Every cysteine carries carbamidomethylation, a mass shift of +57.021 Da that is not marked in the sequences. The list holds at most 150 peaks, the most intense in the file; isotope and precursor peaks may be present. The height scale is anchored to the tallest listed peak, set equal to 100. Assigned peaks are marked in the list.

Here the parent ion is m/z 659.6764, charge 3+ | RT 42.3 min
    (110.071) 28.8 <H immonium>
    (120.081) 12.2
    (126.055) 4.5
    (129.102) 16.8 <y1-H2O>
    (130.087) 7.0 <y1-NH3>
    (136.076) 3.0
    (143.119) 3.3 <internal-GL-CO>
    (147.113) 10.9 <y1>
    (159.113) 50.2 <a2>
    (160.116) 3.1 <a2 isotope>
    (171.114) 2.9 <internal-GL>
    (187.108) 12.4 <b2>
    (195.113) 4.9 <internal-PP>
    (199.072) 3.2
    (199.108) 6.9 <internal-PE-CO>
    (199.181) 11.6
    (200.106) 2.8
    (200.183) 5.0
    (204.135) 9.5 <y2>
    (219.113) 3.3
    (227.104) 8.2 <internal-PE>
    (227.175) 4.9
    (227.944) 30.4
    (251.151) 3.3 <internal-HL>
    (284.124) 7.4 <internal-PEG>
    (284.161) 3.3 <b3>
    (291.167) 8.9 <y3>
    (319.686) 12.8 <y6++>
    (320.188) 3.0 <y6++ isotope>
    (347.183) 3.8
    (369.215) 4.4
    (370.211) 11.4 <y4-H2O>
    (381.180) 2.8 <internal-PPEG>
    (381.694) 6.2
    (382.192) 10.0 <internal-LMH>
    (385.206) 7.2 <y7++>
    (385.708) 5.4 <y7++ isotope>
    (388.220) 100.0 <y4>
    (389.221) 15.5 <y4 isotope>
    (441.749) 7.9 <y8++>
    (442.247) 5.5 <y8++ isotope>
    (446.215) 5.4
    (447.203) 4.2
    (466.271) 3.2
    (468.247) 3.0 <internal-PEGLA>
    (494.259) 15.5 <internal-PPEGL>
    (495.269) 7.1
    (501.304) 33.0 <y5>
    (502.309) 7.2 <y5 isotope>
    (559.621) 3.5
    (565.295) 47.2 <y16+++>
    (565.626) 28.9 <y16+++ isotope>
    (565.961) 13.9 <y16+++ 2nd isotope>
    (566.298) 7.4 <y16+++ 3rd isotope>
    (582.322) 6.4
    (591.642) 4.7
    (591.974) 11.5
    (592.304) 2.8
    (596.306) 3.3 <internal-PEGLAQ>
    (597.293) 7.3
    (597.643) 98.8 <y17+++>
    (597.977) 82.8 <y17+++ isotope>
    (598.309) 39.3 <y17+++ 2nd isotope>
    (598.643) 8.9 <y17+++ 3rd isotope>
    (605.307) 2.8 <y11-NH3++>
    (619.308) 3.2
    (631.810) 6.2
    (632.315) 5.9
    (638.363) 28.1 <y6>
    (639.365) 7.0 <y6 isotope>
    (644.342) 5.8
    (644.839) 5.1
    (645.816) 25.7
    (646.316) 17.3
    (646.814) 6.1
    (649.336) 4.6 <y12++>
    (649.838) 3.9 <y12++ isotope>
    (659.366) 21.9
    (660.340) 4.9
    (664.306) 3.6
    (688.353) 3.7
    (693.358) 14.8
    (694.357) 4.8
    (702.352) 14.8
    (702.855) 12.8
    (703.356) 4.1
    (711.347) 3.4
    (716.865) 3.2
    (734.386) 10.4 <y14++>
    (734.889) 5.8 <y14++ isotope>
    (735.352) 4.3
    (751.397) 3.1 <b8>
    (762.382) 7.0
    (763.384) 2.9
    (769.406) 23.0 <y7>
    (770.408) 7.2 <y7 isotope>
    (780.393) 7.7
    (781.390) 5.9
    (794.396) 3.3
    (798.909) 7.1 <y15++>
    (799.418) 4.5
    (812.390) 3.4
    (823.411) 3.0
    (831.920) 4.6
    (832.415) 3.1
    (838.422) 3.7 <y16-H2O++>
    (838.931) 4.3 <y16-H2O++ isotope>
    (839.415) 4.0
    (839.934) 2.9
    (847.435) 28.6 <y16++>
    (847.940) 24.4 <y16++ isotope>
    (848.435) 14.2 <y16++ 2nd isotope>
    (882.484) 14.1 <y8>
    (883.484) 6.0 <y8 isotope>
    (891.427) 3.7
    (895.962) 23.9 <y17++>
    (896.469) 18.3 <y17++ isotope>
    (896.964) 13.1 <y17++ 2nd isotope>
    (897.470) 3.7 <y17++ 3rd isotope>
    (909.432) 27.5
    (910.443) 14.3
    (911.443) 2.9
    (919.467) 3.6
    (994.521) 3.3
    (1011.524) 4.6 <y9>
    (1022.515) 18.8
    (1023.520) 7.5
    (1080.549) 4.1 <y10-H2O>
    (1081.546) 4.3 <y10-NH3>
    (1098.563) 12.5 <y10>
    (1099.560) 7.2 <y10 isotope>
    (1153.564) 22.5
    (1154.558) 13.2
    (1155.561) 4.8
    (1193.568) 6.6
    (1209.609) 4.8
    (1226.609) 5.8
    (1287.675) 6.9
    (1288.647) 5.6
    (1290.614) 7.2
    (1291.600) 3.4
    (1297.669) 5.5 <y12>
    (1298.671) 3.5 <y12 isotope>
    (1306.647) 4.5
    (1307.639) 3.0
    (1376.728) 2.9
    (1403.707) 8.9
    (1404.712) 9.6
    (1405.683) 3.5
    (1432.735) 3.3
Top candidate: SVPPEGLAQSELMHLPSGK (prob. 99%)
Mods: none | Molecular formula: C86H141N23O28S | Calculated monoisotopic mass: 1976.0037 Da | Precursor error: +1.8 ppm | Explained intensity: 65% | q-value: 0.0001

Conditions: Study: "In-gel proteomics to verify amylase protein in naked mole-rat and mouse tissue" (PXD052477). The study covers Mus musculus and Heterocephalus glaber. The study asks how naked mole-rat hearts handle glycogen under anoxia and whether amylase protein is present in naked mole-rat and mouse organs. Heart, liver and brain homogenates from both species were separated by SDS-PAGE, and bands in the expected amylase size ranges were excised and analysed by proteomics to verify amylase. Cleavage enzyme: trypsin. Peptides were fragmented with HCD and the spectra were recorded on Orbitrap Exploris 480.